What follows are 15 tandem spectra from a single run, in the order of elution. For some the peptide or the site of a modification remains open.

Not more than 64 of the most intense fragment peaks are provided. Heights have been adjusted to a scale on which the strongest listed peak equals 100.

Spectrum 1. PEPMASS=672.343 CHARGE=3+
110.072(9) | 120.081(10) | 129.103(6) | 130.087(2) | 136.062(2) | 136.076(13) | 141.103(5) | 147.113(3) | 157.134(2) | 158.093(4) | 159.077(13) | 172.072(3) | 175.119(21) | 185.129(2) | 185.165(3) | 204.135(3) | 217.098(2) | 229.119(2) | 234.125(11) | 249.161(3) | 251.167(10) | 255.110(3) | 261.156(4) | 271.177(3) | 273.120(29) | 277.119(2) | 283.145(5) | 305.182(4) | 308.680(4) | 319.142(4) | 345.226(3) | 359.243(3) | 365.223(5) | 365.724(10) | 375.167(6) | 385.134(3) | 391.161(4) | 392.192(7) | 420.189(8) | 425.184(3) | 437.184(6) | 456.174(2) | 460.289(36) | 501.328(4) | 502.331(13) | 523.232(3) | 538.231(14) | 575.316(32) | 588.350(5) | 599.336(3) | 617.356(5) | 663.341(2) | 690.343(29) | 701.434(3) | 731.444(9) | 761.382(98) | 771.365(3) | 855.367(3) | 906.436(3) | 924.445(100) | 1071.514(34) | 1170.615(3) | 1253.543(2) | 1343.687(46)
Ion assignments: H immonium = 110.072, y1-H2O = 129.103, y1-NH3 = 130.087, Y immonium = 136.076, a2 = 141.103, y1 = 147.113, y2 = 204.135, y3 = 305.182, b5 = 456.174, y11 = 1170.615
Best candidate: APGN[+0.9840]DYLLHVDKETGVTGK
Probability: 50%
Observed mass: 2014.007 Da

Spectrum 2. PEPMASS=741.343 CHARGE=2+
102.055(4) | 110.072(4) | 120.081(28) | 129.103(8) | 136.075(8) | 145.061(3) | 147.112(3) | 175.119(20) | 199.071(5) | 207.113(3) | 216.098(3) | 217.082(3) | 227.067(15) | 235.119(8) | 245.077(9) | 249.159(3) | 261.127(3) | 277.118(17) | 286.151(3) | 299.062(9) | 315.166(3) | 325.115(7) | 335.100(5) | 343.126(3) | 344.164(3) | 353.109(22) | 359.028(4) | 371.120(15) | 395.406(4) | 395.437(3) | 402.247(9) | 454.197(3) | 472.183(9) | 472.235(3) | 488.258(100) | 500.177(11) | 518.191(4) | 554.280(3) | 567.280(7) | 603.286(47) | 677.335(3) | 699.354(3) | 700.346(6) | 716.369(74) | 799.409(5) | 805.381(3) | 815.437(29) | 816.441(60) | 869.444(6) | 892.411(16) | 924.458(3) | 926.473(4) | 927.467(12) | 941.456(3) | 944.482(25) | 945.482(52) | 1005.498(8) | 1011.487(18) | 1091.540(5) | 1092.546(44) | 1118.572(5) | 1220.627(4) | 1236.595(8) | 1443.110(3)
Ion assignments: a1 = 102.055, F immonium = 120.081, int GS = 145.061, y1 = 175.119, a2 = 217.082, b2-H2O = 227.067, b2 = 245.077, int FE = 277.118, y2-NH3 = 286.151, b4-H2O = 371.120, y4 = 488.258, b5-H2O = 518.191, y5 = 603.286, y6 = 716.369, y7 = 815.437, y7 M+1 = 816.441, y8-H2O = 926.473, y8 = 944.482, y8 M+1 = 945.482, y9 = 1091.540, y9 M+1 = 1092.546
Best candidate: EDGSFEVIDGQQR isolated at M+2
Probability: 99%
Modified residues: none
Theoretical neutral mass: 1478.6638 Da
Share of listed intensity explained: 68%
Observed mass: 1480.671 Da (M+2 peak)

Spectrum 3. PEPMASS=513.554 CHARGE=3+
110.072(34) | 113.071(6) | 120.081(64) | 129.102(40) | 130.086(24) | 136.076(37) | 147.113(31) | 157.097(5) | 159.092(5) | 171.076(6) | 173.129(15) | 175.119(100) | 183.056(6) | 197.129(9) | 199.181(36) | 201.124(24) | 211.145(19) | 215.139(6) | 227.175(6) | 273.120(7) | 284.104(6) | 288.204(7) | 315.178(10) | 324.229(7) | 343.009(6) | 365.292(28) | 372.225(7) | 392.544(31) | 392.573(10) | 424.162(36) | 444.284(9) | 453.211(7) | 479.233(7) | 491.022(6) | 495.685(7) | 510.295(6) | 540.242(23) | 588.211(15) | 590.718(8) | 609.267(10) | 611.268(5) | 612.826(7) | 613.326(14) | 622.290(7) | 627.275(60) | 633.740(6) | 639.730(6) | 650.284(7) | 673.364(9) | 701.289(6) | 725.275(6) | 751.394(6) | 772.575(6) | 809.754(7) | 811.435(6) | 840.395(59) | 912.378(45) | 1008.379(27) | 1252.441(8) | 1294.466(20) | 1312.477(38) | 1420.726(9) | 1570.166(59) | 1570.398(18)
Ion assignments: F immonium = 120.081, Y immonium = 136.076, y1 = 175.119, a2 = 199.181, b2 = 227.175, y2-NH3 = 273.120, y3 = 453.211, y4 = 540.242, y10-H2O^2 = 590.718, y5-H2O = 609.267, a6 = 622.290, y5 = 627.275, b6 = 650.284, y6-NH3 = 725.275, b8 = 912.378, y11-H2O = 1294.466, y11 = 1312.477
Best candidate: LLNGDVFDSSYDR with a calcium ion in place of two protons (+37.947 Da) (unlocalised)
Probability: 90%
Observed mass: 1537.640 Da

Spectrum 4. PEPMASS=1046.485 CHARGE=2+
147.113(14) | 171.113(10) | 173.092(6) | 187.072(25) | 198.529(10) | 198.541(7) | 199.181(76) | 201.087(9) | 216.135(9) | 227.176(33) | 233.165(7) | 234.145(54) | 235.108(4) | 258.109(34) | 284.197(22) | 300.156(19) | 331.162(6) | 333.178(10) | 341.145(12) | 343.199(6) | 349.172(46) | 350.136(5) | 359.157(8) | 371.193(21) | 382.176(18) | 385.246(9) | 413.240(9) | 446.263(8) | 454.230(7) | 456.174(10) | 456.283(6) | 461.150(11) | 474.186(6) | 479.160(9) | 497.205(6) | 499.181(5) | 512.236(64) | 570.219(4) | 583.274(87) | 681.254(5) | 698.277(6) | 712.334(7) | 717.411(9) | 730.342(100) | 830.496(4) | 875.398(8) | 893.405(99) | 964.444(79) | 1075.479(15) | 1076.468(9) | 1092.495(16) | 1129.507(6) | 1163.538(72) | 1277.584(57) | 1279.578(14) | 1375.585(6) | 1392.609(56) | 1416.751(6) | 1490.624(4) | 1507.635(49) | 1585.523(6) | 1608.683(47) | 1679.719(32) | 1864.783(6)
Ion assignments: y1 = 147.113, int IG = 171.113, int AT = 173.092, int GE = 187.072, a2 = 199.181, int EA = 201.087, y2-H2O = 216.135, b2 = 227.176, y2 = 234.145, int AY = 235.108, int GEA = 258.109, b3 = 284.197, int IGE = 300.156, y3-H2O = 331.162, y3 = 349.172, int AYD = 350.136, int GEAT = 359.157, int IGEA = 371.193, int AYF = 382.176, a4 = 385.246, b4 = 413.240, int FAYD = 497.205, y4 = 512.236, y5 = 583.274, y6-H2O = 712.334, y6 = 730.342, y7-H2O = 875.398, y7 = 893.405, y8 = 964.444, y9-NH3 = 1075.479, y9 = 1092.495, y10 = 1163.538, y11 = 1277.584, y12-NH3 = 1375.585, y12 = 1392.609, y13 = 1507.635, y14 = 1608.683, y15 = 1679.719
Best candidate: IIGEATDN[+0.9840]NAQAYFAYDSK
Probability: 85%
Not ruled out: IIGEATDNN[+0.9840]AQAYFAYDSK (10%)
Too few site-determining ions to place the modification firmly.
Modified residues: deamidation on N8
Theoretical neutral mass: 2090.9433 Da
Share of listed intensity explained: 86%
Observed mass: 2090.955 Da

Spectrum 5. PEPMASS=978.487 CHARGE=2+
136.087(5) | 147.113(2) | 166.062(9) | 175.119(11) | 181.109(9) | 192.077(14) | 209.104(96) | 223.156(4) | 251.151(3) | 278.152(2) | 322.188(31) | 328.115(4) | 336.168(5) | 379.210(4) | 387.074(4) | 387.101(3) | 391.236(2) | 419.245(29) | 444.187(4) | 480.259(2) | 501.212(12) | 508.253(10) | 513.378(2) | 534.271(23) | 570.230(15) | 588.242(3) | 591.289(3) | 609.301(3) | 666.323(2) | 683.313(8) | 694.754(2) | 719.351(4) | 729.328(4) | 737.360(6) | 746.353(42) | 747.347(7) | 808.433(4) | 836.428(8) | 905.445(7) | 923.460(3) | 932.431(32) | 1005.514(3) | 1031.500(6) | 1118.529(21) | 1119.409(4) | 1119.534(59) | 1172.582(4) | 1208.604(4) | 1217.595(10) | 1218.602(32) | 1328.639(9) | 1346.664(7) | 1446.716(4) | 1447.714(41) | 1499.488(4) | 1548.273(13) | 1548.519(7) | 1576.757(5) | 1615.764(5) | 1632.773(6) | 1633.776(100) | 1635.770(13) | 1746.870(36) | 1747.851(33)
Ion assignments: y1 = 175.119, a2 = 181.109, b2 = 209.104, int HI-CO = 223.156, int HI = 251.151, b3 = 322.188, int PDD = 328.115, b4 = 379.210, y3 = 419.245, a5 = 480.259, b5 = 508.253, y4 = 534.271, b6-H2O = 591.289, b6 = 609.301, b7-H2O = 719.351, y6-NH3 = 729.328, b7 = 737.360, y6 = 746.353, a8 = 808.433, b8 = 836.428, b9-H2O = 905.445, b9 = 923.460, y7 = 932.431, y8 = 1031.500, y9 = 1118.529, y9 M+1 = 1119.534, b11 = 1208.604, y10 = 1217.595, y10 M+1 = 1218.602, y11-NH3 = 1328.639, y12 = 1446.716, y12 M+1 = 1447.714, y14 = 1632.773, y14 M+1 = 1633.776
Best candidate: AHIGETQVSVWPDDMIR isolated at M+2
Probability: 99%
Modified residues: none
Theoretical neutral mass: 1952.9414 Da
Share of listed intensity explained: 73%
Observed mass: 1954.959 Da (M+2 peak)

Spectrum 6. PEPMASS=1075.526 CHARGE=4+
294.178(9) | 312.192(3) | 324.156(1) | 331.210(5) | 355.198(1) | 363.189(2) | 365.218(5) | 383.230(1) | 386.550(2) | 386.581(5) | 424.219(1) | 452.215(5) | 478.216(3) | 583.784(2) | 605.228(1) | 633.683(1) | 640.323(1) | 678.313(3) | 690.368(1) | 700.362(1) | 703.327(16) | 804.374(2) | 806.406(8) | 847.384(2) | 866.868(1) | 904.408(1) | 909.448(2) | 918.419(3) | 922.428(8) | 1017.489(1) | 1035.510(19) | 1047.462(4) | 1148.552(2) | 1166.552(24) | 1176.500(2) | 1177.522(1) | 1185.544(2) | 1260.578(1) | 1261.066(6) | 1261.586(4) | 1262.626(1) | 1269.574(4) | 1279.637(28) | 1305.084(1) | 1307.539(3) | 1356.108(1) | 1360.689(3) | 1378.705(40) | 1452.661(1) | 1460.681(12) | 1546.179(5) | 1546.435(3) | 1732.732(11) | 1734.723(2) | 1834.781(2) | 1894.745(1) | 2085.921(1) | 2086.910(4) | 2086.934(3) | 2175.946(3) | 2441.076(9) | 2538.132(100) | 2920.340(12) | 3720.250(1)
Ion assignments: int PLT = 312.192, int PPE = 324.156, int PEK = 355.198, y3 = 363.189, int PLTA = 383.230, int PPEGA = 452.215, y4 = 478.216, b10^2 = 583.784, b11^2 = 640.323, y6 = 703.327, y7 = 804.374, y15^2 = 866.868, b8-H2O = 904.408, y8 = 918.419, b8 = 922.428, b9-H2O = 1017.489, b9 = 1035.510, y9 = 1047.462, b10-H2O = 1148.552, b10 = 1166.552, y10 = 1176.500, y23-H2O^2 = 1260.578, y23-NH3^2 = 1261.066, b11-NH3 = 1262.626, y23^2 = 1269.574, b11 = 1279.637, y24^2 = 1305.084, y11 = 1307.539, b12-H2O = 1360.689, b12 = 1378.705, y27^2 = 1460.681, y15 = 1732.732, y18 = 2086.934, y22 = 2441.076, y23 = 2538.132, y27 = 2920.340
Best candidate: ENLIHGEEIMLVPLTAPPEGAPEKPAEQMEENTPQDSEK isolated at M+1
Probability: 90%
Modified residues: none
Theoretical neutral mass: 4297.0406 Da
Share of listed intensity explained: 81%
Observed mass: 4298.075 Da (M+1 peak)

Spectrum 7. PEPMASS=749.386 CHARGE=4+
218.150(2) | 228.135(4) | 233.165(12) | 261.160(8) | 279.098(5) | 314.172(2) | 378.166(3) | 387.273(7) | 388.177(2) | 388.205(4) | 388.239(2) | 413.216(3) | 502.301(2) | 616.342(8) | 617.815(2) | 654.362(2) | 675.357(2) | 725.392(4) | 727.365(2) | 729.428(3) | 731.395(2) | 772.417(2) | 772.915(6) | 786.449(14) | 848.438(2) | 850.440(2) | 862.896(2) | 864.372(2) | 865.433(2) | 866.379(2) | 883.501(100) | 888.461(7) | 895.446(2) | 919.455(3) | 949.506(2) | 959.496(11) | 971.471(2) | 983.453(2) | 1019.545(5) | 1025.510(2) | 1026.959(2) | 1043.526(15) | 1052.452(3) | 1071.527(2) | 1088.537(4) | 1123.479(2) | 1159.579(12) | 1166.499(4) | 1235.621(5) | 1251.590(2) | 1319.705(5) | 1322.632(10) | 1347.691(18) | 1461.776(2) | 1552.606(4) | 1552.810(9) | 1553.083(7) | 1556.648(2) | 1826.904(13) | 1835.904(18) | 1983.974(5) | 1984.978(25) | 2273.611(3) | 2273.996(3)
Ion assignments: int LN = 228.135, a2 = 233.165, b2 = 261.160, y3 = 387.273, y4 = 502.301, y5 = 616.342, b11^2 = 617.815, y6 = 729.428, b14-H2O^2 = 772.417, b14-H2O^2 M+1 = 772.915, y7 = 786.449, y8 = 883.501, y9 = 1043.526, b9-H2O = 1088.537, b10-H2O = 1159.579, y23^2 = 1235.621, a12 = 1319.705, b12 = 1347.691, b17 = 1835.904
Best candidate: IFFNPNHVHAGIITC[+57.0215]GGLC[+57.0215]PGLNDVIR isolated at M+3
Probability: 90%
Modified residues: carbamidomethylation on C15 and carbamidomethylation on C19
Theoretical neutral mass: 2990.5007 Da
Share of listed intensity explained: 57%
Observed mass: 2993.515 Da (M+3 peak)

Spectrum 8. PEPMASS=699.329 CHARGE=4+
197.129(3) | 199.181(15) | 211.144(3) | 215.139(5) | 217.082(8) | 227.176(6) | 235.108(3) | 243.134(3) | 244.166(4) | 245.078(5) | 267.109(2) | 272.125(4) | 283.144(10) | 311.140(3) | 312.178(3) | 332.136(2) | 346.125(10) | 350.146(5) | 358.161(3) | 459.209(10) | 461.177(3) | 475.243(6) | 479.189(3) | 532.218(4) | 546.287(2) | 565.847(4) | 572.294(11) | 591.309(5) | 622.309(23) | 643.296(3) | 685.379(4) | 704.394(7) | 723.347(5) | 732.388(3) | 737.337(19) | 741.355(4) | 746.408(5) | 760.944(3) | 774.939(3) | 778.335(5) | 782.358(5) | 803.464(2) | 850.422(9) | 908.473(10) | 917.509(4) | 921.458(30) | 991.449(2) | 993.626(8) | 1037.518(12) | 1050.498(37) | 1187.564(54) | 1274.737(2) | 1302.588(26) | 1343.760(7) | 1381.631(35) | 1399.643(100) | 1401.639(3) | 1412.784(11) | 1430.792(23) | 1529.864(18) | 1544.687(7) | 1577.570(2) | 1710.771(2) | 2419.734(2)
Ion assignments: int IT-H2O = 197.129, a2 = 199.181, int IT = 215.139, int TD = 217.082, b2 = 227.176, int EI = 243.134, int DE = 245.078, int HE = 267.109, int DGV = 272.125, int FY-CO = 283.144, int FY = 311.140, y2 = 312.178, int TDE = 346.125, int PN[+0.9840]H = 350.146, int DEI = 358.161, int ITDE = 459.209, y3 = 475.243, int PN[+0.9840]HE = 479.189, b5 = 572.294, y4 = 622.309, b6 = 685.379, y5 = 737.337, y6 = 850.422, y7 = 921.458, y8 = 1050.498, y9 = 1187.564, y10 = 1302.588, y11-H2O = 1381.631, y11 = 1399.643, y12-H2O = 1544.687
Best candidate: IITDEIEDGVFYPN[+0.9840]HEAIDFYHR
Probability: 98%
Modified residues: deamidation on N14
Theoretical neutral mass: 2793.2922 Da
Share of listed intensity explained: 72%
Observed mass: 2793.287 Da

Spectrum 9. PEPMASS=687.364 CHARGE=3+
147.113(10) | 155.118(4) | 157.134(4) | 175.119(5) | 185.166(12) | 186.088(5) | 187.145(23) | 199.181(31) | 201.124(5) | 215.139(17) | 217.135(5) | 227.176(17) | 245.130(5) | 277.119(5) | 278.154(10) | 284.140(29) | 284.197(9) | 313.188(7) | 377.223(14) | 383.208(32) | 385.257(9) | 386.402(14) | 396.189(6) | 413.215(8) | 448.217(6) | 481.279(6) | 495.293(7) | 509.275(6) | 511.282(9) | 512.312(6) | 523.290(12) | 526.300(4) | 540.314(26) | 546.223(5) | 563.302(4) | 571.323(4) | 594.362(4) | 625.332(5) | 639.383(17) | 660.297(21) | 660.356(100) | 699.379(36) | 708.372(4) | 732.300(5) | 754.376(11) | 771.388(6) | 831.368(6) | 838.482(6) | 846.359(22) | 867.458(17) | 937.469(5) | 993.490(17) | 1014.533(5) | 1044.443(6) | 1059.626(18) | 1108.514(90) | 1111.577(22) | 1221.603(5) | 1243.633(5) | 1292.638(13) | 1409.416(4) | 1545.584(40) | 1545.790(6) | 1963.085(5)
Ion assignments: y1 = 147.113, int AN = 186.088, a2 = 199.181, b2 = 227.176, int FE = 277.119, y2 = 278.154, int PW = 284.140, b3 = 284.197, int QAL = 313.188, y3 = 377.223, int PWV = 383.208, int ANVQ = 413.215, b6-NH3 = 523.290, b6 = 540.314, y4 = 563.302, b7 = 639.383, y5 = 660.356, y6-H2O = 771.388, b9 = 838.482, y8 = 993.490, y9 = 1108.514, y10 = 1221.603, y11 = 1292.638
Best candidate: ILGAANVQALN[+0.9840]GFEPWVMK isolated at M+1
Probability: 90%
Modified residues: deamidation on N11
Theoretical neutral mass: 2058.0608 Da
Share of listed intensity explained: 54%
Observed mass: 2059.070 Da (M+1 peak)

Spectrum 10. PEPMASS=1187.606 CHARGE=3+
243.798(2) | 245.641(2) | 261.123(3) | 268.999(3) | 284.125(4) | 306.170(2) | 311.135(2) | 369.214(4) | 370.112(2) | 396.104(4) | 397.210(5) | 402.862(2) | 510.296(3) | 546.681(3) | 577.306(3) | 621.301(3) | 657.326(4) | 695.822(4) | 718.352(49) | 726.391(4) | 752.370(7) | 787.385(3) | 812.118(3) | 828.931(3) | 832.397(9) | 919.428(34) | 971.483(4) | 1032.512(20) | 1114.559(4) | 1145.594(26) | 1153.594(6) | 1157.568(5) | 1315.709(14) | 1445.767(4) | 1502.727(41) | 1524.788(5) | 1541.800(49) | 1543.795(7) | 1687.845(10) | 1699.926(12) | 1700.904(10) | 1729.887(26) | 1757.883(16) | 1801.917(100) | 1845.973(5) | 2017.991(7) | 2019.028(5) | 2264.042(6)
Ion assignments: int PY = 261.123, int PEG = 284.125, int PEGI = 397.210, int PEGIL = 510.296, b10^2 = 577.306, y5 = 621.301, int PYPEGI = 657.326, y6 = 718.352, int PRPEFV = 726.391, y7 = 832.397, y8 = 919.428, y9 = 1032.512, y10 = 1145.594, b10 = 1153.594, y12 = 1315.709, b13 = 1502.727, y14-NH3 = 1524.788, y14 = 1541.800, y15-NH3 = 1687.845, a16 = 1729.887, b16 = 1757.883, y16 = 1801.917, b18 = 2017.991
Best candidate: IPRPEFVQADFSDLAAPYPEGILLSNPPYGER isolated at M+2
Probability: 90%
Modified residues: none
Theoretical neutral mass: 3557.7831 Da
Share of listed intensity explained: 80%
Observed mass: 3559.796 Da (M+2 peak)

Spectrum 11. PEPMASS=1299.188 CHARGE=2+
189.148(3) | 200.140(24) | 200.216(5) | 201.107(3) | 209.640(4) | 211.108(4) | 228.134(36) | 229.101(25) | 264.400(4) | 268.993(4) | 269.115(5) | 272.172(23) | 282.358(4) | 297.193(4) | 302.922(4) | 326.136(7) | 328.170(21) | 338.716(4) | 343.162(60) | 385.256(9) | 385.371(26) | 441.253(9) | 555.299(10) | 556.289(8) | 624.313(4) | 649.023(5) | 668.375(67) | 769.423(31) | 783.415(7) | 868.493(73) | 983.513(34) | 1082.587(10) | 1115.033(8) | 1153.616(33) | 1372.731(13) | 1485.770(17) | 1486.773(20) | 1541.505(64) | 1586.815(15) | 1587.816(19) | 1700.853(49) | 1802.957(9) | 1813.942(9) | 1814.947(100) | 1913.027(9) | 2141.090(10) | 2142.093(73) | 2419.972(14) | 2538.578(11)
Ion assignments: a2 = 200.140, int PM-CO = 201.107, b2-NH3 = 211.108, b2 = 228.134, int PM = 229.101, y2 = 272.172, b3-NH3 = 326.136, int PMV = 328.170, b3 = 343.162, y3 = 385.256, int LPMV = 441.253, int PMVLN = 555.299, y6 = 668.375, y7 = 769.423, b7 = 783.415, y8 = 868.493, y9 = 983.513, y10 = 1082.587, y11 = 1153.616, y14 = 1485.770, y14 M+1 = 1486.773, y15 = 1586.815, y15 M+1 = 1587.816, y16 = 1700.853, y17 = 1813.942, y17 M+1 = 1814.947, y18 = 1913.027, y20 = 2141.090, y20 M+1 = 2142.093
Best candidate: NIDLPMVLNTNAFAVDVTPGEIPR isolated at M+1
Probability: 90%
Modified residues: none
Theoretical neutral mass: 2595.3367 Da
Share of listed intensity explained: 80%
Observed mass: 2596.361 Da (M+1 peak)

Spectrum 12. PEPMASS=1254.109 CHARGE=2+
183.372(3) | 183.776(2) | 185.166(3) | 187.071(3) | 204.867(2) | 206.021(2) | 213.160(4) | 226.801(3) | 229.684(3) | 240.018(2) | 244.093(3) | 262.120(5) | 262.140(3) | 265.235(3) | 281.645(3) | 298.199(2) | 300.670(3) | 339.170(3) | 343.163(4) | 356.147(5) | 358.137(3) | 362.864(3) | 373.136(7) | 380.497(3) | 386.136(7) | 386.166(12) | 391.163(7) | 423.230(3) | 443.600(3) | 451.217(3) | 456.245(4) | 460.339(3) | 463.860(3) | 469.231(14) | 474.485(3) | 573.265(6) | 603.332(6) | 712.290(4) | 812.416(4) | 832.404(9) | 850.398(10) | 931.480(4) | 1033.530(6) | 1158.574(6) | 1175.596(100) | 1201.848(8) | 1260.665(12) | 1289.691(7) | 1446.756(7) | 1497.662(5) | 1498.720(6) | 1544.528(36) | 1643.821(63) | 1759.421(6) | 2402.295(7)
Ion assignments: a2 = 185.166, b2 = 213.160, int NE = 244.093, int FN = 262.120, y2 = 262.140, int NDL = 343.163, int PEE = 356.147, int NEE = 373.136, int FNE = 391.163, int NDLL = 456.245, int PEEI = 469.231, int PFVND = 573.265, y5 = 603.332, y7 = 832.404, y8 = 931.480, y10-NH3 = 1158.574, y10 = 1175.596, y14 = 1643.821
Best candidate: LVFNEEMPEEIPFVNDLLDDK isolated at M+1
Probability: 85%
Modified residues: none
Theoretical neutral mass: 2505.1985 Da
Share of listed intensity explained: 56%
Observed mass: 2506.203 Da (M+1 peak)

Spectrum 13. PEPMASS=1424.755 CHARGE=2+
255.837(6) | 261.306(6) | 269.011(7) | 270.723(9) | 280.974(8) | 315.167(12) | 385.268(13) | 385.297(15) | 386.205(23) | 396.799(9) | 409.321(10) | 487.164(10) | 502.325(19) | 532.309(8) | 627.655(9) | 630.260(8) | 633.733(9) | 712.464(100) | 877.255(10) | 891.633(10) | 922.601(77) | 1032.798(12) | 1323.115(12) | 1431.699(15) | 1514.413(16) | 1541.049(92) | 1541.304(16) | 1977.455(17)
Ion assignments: b3 = 315.167, b4 = 386.205, y4 = 502.325, y6 = 712.464, y8 = 922.601
Best candidate: NTVAIFETLADYASNDTVPIPLLIEK isolated at M+1
Probability: 50%
Not ruled out: NTVAIFETLADYASN[+0.9840]DTVPIPLLIEK (10%)
Deamidation and a 13C precursor both add about 1 Da.
Observed mass: 2847.495 Da (M+1 peak)

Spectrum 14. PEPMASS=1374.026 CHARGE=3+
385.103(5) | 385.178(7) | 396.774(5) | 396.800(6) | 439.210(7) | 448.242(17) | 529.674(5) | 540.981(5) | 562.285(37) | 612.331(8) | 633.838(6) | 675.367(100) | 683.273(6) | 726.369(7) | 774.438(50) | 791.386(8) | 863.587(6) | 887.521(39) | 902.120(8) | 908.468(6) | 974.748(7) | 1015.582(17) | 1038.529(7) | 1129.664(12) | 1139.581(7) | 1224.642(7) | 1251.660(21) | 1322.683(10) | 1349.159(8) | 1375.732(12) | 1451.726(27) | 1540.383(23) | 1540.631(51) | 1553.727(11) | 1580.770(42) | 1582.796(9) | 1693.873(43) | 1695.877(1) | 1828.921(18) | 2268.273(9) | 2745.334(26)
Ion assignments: y4 = 448.242, y5 = 562.285, y6 = 675.367, b13^2 = 726.369, y7 = 774.438, y8 = 887.521, y9 = 1015.582, b11 = 1251.660, b12 = 1322.683, b13 = 1451.726, b14 = 1580.770, b15 = 1693.873
Best candidate: EDLPIRPTDTIAEELYTLTENNTNDMLQLVLNSDVK isolated at M+2
Probability: 80%
Observed mass: 4119.056 Da (M+2 peak)

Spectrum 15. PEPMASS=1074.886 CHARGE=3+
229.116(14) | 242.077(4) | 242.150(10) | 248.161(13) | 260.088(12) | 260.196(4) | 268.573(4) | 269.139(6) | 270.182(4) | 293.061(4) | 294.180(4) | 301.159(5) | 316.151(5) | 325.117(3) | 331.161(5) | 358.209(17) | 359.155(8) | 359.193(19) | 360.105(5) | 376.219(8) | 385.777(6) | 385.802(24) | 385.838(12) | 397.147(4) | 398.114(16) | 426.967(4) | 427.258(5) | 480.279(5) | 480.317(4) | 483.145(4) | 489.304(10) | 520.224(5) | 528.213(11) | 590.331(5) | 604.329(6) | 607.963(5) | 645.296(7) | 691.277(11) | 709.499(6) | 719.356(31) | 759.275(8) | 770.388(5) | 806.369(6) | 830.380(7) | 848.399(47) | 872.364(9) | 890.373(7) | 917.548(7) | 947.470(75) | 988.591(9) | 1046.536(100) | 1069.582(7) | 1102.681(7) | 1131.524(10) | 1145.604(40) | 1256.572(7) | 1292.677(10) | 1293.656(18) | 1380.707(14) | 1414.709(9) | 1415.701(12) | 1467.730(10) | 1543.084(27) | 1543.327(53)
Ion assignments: b3-H2O = 242.077, int IQ = 242.150, y2 = 248.161, b3 = 260.088, int GIV = 270.182, int DVT = 316.151, a4 = 331.161, y3-H2O = 358.209, b4 = 359.155, y3-NH3 = 359.193, int EDD = 360.105, y3 = 376.219, int VVVE = 427.258, y4 = 489.304, y5 = 604.329, y6 = 719.356, b8-H2O = 759.275, y7 = 848.399, b9-H2O = 872.364, b9 = 890.373, y8 = 947.470, y9 = 1046.536, b11 = 1131.524, y10 = 1145.604, y11 = 1292.677, b14 = 1414.709, b14 M+1 = 1415.701
Best candidate: GSDVTDSDIIQILGIVESSFVVVEDDIQTK isolated at M+1
Probability: 99%
Modified residues: none
Theoretical neutral mass: 3220.6238 Da
Share of listed intensity explained: 58%
Observed mass: 3221.636 Da (M+1 peak)

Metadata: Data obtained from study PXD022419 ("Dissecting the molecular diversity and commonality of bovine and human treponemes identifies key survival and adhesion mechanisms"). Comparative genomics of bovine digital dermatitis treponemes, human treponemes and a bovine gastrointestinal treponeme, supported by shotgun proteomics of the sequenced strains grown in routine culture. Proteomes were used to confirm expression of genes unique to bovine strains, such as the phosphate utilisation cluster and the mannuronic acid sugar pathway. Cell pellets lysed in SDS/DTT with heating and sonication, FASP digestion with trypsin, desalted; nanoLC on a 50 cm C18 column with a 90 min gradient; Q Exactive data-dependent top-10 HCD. Experimental condition: organism: Treponema phagedenis; material: cell pellet. The protease here was trypsin. What were the spectra measured on? Q Exactive.